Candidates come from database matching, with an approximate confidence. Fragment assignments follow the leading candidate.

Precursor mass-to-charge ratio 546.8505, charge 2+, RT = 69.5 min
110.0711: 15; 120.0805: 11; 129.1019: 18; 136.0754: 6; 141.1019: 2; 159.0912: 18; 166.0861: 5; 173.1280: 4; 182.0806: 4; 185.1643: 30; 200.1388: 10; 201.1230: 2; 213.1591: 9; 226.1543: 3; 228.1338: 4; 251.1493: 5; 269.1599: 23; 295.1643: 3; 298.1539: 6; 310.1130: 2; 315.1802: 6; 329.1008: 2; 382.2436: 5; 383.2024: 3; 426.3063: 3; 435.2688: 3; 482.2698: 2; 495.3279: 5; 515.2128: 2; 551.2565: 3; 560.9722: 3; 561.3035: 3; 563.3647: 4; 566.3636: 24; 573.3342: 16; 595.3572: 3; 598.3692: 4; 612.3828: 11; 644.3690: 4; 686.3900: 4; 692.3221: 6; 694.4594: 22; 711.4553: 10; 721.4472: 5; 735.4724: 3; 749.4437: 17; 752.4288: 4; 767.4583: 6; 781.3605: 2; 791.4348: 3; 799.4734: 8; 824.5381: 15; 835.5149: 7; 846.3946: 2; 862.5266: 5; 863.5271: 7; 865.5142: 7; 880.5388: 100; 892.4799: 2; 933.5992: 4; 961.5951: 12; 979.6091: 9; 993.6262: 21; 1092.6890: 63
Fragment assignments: 269.1599 = y2 +HL, 382.2436 = y3 +I, 495.3279 = y4 +L, 566.3636 = y5 +A, 694.4594 = y6 +K, 880.5388 = y7 +W, 993.6262 = y8 +I, 213.1591 = b2 +VI, 598.3692 = b5 +WKA, 711.4553 = b6 +L, 824.5381 = b7 +I, 961.5951 = b8 +H, 251.1493 = y2-H2O, 185.1643 = a2, 933.5992 = a8, 1092.6890 = p, 200.1388 = internal KA, 315.1802 = internal WK, 426.3063 = internal KALI, 435.2688 = internal ALIH, 110.0711 = imm H, 159.0912 = imm W
Proposed peptides:
#1 VIWKALIHL (99%)
Molecular formula: C55H89N13O10
Error: +0.8 ppm
Bond coverage: 8 of 8
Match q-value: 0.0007

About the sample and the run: Recorded for this sample: organism: Homo sapiens infected with Mycobacterium bovis BCG; strain: THP-1; material: macrophage-like cells (PMA-differentiated); treatment: infection with BCG-GFP; extract: HLA class I-bound peptides (W6/32 immunoprecipitation); fraction: pooled even HPLC fractions. No enzymatic digestion preceded the measurement of these peptides. Measurements were performed with Orbitrap Fusion Lumos as the instrument.